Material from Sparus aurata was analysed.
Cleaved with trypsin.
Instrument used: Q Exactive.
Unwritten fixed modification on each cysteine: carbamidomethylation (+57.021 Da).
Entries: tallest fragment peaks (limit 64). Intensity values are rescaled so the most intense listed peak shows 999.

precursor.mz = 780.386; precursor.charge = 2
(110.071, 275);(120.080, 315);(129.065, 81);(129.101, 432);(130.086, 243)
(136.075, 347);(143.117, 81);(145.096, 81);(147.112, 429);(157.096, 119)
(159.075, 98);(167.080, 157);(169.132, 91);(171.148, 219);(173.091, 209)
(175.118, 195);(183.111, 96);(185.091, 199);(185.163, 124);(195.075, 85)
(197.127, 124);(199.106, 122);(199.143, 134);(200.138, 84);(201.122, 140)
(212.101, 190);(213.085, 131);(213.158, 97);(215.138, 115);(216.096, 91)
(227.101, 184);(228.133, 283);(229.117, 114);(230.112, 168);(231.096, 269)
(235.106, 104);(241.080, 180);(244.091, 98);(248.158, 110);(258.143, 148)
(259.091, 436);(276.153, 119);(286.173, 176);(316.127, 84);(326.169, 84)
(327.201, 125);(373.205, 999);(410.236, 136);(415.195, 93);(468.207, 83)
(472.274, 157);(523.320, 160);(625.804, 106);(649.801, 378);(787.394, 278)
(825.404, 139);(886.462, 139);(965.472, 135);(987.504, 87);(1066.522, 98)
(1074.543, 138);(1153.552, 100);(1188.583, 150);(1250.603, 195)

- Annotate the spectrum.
  y1+ at 147.112; y2+ at 276.153; y3+ at 373.205; y4+ at 472.274; y6+ at 787.394; y7+ at 886.462; y8+ at 987.504; y9+ at 1074.543; y10+ at 1188.583; b2+ at 259.091; y1-H2O+ at 129.101; y1-NH3+ at 130.086; y2-H2O+ at 258.143; b2-H2O+ at 241.080; b4-H2O+ at 468.207; a2+ at 231.096; int EVP at 326.169; int VWE at 415.195

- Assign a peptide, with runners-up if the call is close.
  {"EEINSTVWEVPEK": "99%"}

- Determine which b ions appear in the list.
  b2.

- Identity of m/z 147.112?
  The identity of the m/z 147.112 peak is y1+: the last residue (K), charge 1+.

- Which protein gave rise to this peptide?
  mitogen-activated protein kinase (mapk13, A0A671W2E9), residues 10 to 22.

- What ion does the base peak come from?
  The identity of the m/z 373.205 peak is y3+: the last 3 residues (PEK), charge 1+.